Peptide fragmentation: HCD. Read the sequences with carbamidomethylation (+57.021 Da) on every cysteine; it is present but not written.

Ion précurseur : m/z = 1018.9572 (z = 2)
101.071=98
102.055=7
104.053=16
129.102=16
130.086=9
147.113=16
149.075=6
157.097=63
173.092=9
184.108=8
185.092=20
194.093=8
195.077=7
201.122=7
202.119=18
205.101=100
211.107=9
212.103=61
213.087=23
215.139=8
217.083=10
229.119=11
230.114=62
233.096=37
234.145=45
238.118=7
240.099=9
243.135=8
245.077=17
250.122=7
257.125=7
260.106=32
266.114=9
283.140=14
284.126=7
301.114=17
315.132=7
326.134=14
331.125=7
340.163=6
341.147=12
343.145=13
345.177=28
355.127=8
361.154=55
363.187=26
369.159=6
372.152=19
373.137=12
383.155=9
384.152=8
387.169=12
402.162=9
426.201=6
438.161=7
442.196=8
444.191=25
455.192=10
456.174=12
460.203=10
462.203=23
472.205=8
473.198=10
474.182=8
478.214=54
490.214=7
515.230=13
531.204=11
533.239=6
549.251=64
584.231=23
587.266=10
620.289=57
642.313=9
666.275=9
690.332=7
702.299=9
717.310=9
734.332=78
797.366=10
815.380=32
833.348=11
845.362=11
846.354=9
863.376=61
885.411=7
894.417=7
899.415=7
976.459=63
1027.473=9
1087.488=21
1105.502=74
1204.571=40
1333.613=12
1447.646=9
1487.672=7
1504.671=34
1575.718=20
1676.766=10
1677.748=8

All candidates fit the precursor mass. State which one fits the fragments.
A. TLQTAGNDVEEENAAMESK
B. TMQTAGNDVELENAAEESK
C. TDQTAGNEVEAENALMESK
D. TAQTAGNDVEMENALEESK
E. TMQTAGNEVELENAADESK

E, TMQTAGNEVELENAADESK. The matched b and y ions number 4 for A, 12 for B, 4 for C, 4 for D and 21 for E.

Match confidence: 99%
What each peak is: imm(Q) = 101.071, imm(E) = 102.055, imm(M) = 104.053, y1-H2O = 129.102, y1-NH3 = 130.086, y1 = 147.113, int TA = 173.092, int EV-CO = 201.122, int QT-CO = 202.119, a2 = 205.101, int EV-H2O = 211.107, int QT-H2O = 212.103, int EL-CO = 215.139, int ES = 217.083, int EV = 229.119, int QT = 230.114, b2 = 233.096, y2 = 234.145, int EL = 243.135, int DE = 245.077, int NAA = 257.125, int MQ = 260.106, int GNE = 301.114, int ENA = 315.132, b3-H2O = 343.145, y3-H2O = 345.177, b3 = 361.154, y3 = 363.187, int AGNE = 372.152, b4-H2O = 444.191, y4-H2O = 460.203, b4 = 462.203, int NEVE = 472.205, y4 = 478.214, b5-H2O = 515.230, b5 = 533.239, y5 = 549.251, y6 = 620.289, y7-NH3 = 717.310, y7 = 734.332, b8 = 833.348, y8-H2O = 845.362, y8-NH3 = 846.354, y8 = 863.376, y9 = 976.459, y10-H2O = 1087.488, y10 = 1105.502, y11 = 1204.571, y12 = 1333.613, y13 = 1447.646, y14 = 1504.671, y15 = 1575.718, y16 = 1676.766